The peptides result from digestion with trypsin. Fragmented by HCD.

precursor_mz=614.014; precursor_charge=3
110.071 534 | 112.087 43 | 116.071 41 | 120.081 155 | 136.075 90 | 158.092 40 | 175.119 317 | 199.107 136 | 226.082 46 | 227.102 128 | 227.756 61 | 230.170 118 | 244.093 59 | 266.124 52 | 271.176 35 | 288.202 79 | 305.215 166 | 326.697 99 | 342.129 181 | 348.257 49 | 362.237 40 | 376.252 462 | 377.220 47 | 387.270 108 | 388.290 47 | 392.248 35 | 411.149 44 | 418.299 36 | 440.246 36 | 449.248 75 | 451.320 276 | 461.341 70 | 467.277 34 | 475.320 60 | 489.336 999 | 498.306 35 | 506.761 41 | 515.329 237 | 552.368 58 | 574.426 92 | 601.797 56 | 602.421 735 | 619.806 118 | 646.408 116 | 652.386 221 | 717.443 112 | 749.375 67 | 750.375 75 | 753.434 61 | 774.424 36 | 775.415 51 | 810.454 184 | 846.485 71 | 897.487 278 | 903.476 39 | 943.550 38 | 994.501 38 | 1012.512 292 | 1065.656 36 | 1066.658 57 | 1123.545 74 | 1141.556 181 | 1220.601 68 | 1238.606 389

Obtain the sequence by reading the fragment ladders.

With a charge of 3+, the precursor at m/z 614.014 amounts to 1839.020 Da as a neutral molecule.

y series, C-terminal end first, starting from the mass of water plus a proton (19.018):
y1 175.119: +156.101 = R
y2 288.202: +113.083 = L/I
y3 387.270: +99.068 = V
y4 515.329: +128.059 = Q
y5 652.386: +137.057 = H
y6 753.434: +101.048 = T
y7 810.454: +57.020 = G
y8 897.487: +87.033 = S
y9 1012.512: +115.025 = D
y10 1141.556: +129.044 = E
y11 1238.606: +97.050 = P
Difference between MH+ and the last y ion: 601.42 = a gap, left open

b series, N-terminal end first, starting from the mass of a proton (1.007):
b1 376.252: +375.245 = A with the terminal +304.21
b2 489.336: +113.084 = L/I
b3 602.421: +113.085 = L/I

Spectrum assigned to (+304.21)-ALLPEDSGTHQVLR (calc. 1839.018 Da). These steps cannot tell L from I.

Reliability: near certain
Peak identities: b2 (489.34) | b3 (602.42) | Imm-H (110.07) | b1 (376.25) | y11 (1238.61) | y1 (175.12) | y9 (1012.51) | y8 (897.49) | y4 (515.33) | y5 (652.39) | y7 (810.45) | PED internal (342.13) | y10 (1141.56) | whole tag (305.22) | PE-28 internal (199.11) | PE internal (227.10) | y11^2 (619.81) | y3 (387.27) | y5^2 (326.70) | a3 (574.43) | y2 (288.20) | y8^2 (449.25) | y10-18 (1123.55) | a2 (461.34) | y11-18 (1220.60) | y6 (753.43) | HQ internal (266.12) | a1 (348.26) | y6^2 (377.22) | Imm-R-17 (112.09) | y9^2 (506.76) | y1-17 (158.09) | y9-18 (994.50) | y8-18^2 (440.25) | y4-17 (498.31) | y2-17 (271.18)